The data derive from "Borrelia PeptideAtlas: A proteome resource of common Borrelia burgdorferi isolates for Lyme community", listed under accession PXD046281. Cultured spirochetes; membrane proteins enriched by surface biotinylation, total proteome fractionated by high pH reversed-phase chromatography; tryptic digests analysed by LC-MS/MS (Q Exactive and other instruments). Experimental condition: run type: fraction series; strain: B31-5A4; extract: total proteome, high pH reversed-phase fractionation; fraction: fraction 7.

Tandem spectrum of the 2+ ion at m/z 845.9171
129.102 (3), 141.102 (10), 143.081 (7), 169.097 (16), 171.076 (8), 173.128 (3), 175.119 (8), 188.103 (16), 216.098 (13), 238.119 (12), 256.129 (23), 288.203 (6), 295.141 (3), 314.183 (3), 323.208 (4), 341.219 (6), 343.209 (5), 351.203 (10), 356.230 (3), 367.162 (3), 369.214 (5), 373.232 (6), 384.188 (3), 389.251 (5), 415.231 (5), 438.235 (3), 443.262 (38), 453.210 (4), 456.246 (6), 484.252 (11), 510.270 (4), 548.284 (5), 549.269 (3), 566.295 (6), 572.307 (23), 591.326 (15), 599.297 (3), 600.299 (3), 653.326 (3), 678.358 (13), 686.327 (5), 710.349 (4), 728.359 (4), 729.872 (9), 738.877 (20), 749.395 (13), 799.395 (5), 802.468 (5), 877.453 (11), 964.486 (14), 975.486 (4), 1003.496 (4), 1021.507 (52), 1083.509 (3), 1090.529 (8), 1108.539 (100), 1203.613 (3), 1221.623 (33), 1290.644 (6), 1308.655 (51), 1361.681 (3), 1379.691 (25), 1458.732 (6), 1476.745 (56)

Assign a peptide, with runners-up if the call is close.
QSKVEEFNLFT(ph)LR
Chance of being right: 0.98

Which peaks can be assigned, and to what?
b4 443.262
b5 572.307
a2 188.103
b2 216.098
y1 175.119
y2 288.203
b11-H3PO4++ 653.326

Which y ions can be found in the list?
y1 and y2.

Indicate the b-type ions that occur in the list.
b2, b4 and b5.

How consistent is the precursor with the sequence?
By calculation the m/z is 845.9136, which means an error of +4.1 ppm.